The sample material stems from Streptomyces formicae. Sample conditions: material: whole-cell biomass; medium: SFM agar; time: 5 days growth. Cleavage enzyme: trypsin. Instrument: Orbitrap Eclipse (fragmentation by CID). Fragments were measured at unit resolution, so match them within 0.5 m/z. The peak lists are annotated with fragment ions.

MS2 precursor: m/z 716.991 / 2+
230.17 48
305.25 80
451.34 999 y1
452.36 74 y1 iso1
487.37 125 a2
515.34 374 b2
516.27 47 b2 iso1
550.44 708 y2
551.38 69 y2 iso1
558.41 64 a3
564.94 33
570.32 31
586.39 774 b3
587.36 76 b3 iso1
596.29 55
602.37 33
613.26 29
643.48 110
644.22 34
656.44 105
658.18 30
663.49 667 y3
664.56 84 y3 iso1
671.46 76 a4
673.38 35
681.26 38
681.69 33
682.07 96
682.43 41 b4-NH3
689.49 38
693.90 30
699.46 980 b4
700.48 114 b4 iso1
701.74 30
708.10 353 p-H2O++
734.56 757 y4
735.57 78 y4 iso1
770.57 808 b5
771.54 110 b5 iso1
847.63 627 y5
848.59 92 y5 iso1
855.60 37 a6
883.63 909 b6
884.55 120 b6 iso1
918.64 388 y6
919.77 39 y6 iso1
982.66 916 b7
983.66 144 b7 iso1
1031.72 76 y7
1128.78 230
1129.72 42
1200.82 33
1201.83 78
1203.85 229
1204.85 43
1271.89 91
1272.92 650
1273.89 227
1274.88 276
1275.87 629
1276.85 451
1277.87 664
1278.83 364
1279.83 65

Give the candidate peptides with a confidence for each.
  [TMTpro]-PLALALVK[TMTpro] - probable
  [TMTpro]-PIALALVK[TMTpro] - outside chance
These differ only by I and L, which have the same mass.

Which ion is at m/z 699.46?
m/z 699.46 is identified as b4, representing the first 4 residues (PLAL), charge 1+.

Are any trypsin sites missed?
None present.

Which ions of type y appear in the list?
y1, y2, y3, y4, y5, y6 and y7.